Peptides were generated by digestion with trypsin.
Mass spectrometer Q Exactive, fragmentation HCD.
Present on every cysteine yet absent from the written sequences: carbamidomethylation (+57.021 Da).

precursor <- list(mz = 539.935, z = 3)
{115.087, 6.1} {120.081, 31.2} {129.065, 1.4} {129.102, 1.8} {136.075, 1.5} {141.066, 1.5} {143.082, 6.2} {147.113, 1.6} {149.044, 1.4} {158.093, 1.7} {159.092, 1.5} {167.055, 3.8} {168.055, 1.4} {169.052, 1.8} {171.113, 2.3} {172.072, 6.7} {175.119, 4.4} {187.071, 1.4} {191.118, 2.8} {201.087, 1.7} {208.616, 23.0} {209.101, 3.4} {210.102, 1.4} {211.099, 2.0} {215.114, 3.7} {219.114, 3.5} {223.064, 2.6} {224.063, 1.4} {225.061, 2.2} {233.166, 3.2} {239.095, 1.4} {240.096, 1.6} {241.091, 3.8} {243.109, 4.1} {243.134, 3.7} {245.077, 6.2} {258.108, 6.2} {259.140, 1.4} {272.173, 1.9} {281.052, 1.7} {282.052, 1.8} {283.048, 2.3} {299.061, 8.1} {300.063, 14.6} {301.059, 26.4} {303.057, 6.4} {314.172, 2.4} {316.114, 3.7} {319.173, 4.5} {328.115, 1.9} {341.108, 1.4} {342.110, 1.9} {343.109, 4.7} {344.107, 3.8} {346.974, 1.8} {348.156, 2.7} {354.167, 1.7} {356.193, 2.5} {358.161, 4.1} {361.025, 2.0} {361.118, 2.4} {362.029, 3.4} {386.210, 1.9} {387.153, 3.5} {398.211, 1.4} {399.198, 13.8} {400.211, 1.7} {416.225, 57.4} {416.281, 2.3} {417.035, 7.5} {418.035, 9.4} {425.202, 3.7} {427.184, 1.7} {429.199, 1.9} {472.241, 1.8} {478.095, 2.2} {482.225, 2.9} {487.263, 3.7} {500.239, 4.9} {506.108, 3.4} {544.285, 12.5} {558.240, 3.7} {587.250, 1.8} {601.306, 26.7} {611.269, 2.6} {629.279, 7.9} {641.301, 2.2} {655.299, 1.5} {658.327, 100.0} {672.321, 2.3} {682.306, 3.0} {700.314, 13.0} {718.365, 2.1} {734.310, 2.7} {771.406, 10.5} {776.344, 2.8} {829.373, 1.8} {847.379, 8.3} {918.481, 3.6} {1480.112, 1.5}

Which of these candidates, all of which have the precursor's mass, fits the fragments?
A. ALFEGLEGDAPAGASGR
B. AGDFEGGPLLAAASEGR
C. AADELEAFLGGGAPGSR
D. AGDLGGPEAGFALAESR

Candidate C: AADELEAFLGGGAPGSR. Matches among the b and y ions: 2 for A, 2 for B, 18 for C and 2 for D.

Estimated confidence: 99%
Ions assigned: a2 = 115.087; F immonium = 120.081; int GA = 129.065; b2 = 143.082; y1-NH3 = 158.093; int LG = 171.113; int GGG = 172.072; y1 = 175.119; int AD = 187.071; int AF-CO = 191.118; int EA = 201.087; y4^2+ = 208.616; int AF = 219.114; b3-H2O = 240.096; int GGGA = 243.109; int EL = 243.134; int DE = 245.077; b3 = 258.108; int LEA = 314.172; int ADE = 316.114; y3 = 319.173; int EAF = 348.156; int DEL = 358.161; y9^2+ = 386.210; b4 = 387.153; y4-H2O = 398.211; y4-NH3 = 399.198; y4 = 416.225; int ADEL = 429.199; a5 = 472.241; b5-H2O = 482.225; y5 = 487.263; b5 = 500.239; y6 = 544.285; y7 = 601.306; b6-H2O = 611.269; b6 = 629.279; y8-NH3 = 641.301; y8 = 658.327; a7 = 672.321; b7-H2O = 682.306; b7 = 700.314; y9 = 771.406; b8-H2O = 829.373; b8 = 847.379; y10 = 918.481